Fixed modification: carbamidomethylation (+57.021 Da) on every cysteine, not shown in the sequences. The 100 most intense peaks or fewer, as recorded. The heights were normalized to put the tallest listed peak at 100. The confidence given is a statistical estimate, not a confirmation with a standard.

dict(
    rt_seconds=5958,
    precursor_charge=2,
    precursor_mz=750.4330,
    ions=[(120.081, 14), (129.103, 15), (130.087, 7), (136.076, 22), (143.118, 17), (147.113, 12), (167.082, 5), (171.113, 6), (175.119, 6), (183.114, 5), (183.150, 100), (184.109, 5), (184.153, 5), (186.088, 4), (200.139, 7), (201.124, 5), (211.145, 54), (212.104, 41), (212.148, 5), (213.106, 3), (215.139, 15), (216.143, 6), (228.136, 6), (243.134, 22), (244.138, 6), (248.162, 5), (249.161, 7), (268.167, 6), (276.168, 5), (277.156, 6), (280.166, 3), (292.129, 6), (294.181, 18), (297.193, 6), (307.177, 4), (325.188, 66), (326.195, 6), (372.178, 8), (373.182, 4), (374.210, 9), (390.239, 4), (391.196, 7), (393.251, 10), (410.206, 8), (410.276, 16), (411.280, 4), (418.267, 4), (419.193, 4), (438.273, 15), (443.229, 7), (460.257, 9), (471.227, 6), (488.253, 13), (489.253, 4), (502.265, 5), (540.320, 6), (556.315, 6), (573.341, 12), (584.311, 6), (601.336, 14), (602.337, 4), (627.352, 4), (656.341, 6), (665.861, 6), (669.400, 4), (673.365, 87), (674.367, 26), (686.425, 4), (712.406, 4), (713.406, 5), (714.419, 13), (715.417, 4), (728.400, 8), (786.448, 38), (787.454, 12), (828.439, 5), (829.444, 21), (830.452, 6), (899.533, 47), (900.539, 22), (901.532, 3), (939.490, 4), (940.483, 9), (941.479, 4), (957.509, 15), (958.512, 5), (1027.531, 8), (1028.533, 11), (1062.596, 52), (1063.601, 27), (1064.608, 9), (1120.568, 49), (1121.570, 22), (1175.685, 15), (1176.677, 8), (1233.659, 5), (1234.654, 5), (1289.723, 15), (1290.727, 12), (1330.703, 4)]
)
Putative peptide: LPNLYLLPTAQTR, 99%
Modified residues: none
Monoisotopic mass: 1498.8508 Da
Explained intensity: 64%
Bonds covered: 8 of 12
Residues the ladder does not order: L1-P2, P8-Q11
Interpreted peaks:
* 136.076 = imm. Y
* 175.119 = y1+
* 183.150 = a2+
* 184.109 = int PN-CO
* 184.153 = a2+ M+1
* 200.139 = int NL-CO
* 211.145 = b2+
* 212.104 = int PN
* 212.148 = b2+ M+1
* 213.106 = int PN M+1
* 228.136 = int NL
* 249.161 = int LY-CO
* 276.168 = y2+
* 277.156 = int LY
* 297.193 = a3+
* 307.177 = b3-H2O+
* 325.188 = b3+
* 326.195 = b3+ M+1
* 390.239 = int LYL
* 391.196 = int NLY
* 410.276 = a4+
* 411.280 = a4+ M+1
* 438.273 = b4+
* 488.253 = int PNLY
* 489.253 = int PNLY M+1
* 573.341 = a5+
* 584.311 = b5-NH3+
* 601.336 = b5+
* 602.337 = b5+ M+1
* 656.341 = y6-NH3+
* 673.365 = y6+
* 674.367 = y6+ M+1
* 686.425 = a6+
* 714.419 = b6+
* 715.417 = b6+ M+1
* 786.448 = y7+
* 787.454 = y7+ M+1
* 899.533 = y8+
* 900.539 = y8+ M+1
* 1062.596 = y9+
* 1063.601 = y9+ M+1
* 1064.608 = y9+ M+2
* 1175.685 = y10+
* 1289.723 = y11+
* 1290.727 = y11+ M+1

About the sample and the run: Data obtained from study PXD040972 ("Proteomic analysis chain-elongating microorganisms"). The sample: organism: Clostridium kluyveri-dominated enrichment culture; material: cell pellet; medium: mineral medium. Protein cleavage by trypsin. Acquired on Q Exactive with HCD.